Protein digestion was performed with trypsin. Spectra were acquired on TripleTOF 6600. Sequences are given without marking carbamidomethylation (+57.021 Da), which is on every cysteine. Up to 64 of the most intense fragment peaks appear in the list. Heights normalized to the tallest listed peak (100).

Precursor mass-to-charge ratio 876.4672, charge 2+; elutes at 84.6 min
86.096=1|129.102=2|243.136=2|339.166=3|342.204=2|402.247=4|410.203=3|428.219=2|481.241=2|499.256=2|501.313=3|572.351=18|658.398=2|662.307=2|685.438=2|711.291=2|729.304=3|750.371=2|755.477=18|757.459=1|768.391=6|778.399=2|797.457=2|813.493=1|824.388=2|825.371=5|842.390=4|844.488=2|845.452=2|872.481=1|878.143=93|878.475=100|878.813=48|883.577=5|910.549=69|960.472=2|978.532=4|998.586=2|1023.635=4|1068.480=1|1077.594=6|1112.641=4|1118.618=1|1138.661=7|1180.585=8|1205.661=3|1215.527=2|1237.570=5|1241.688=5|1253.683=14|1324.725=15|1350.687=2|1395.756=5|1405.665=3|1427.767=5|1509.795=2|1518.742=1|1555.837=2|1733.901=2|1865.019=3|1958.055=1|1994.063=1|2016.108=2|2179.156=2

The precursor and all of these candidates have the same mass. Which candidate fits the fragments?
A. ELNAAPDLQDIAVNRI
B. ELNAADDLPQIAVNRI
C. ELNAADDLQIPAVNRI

B

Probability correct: 99%
Explained peaks: y8 = 910.55, y5 = 572.35, y12 = 1324.73, y11 = 1253.68, b11 = 1180.59, y10 = 1138.66, y13 = 1395.76, b8-NH3 = 825.37, y9 = 1023.64, b8 = 842.39, y3 = 402.25, y4 = 501.31, b7 = 729.30, b3-H2O = 339.17, b4-H2O = 410.20, y14 = 1509.80, b7-H2O = 711.29, b2 = 243.14, b4 = 428.22, y6 = 685.44, b13 = 1350.69, b5 = 499.26, b5-H2O = 481.24, b8-H2O = 824.39, y7 = 813.49, immonium L/I = 86.10